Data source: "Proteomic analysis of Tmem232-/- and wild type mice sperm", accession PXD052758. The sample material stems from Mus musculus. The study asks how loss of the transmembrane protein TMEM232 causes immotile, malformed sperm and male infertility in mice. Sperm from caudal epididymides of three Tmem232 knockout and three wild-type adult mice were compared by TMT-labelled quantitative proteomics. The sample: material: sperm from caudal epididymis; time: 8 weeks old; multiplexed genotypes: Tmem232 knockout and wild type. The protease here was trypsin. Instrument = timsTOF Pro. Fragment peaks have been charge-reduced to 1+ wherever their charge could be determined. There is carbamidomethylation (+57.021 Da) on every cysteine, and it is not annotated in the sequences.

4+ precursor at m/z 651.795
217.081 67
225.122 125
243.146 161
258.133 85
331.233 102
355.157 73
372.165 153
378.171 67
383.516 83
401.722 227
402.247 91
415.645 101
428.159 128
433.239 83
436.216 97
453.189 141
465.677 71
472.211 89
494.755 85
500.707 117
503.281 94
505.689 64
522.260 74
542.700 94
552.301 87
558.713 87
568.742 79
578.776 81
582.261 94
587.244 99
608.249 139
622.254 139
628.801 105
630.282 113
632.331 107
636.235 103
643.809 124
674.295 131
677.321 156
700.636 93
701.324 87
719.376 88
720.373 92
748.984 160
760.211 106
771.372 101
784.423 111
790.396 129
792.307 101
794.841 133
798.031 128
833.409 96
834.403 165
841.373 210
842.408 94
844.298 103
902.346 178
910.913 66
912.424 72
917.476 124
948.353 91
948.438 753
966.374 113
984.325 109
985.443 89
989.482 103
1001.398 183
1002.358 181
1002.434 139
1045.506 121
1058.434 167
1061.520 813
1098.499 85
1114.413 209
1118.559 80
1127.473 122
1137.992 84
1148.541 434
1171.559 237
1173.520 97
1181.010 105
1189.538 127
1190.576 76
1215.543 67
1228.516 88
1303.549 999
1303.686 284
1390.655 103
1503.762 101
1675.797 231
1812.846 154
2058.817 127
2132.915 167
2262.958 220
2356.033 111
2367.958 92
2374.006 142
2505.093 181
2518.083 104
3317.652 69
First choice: VN[+0.9840]KECCHGDLLECADDRAELAK
Confidence in the match: 75%
Alternatives: VNKECCHGDLLECADDRAELAK at M+1 [20%]
Deamidation and a 13C precursor both add about 1 Da.
Source protein: Albumin (Alb, P07724) | Observed mass: 2603.151 Da
Peaks accounted for for the first candidate:
331.23  y3
401.72  y7²⁺
917.48  y8
494.76  y9²⁺
1148.54  y10
383.52  y10³⁺
1390.66  y12
1503.76  y13
1675.80  y15
1812.85  y16
2132.92  y18
2505.09  y21
792.31  b6
784.42  y7-H2O
630.28  y11-H2O²⁺
1058.43  y18-NH3²⁺
542.70  b9-NH3²⁺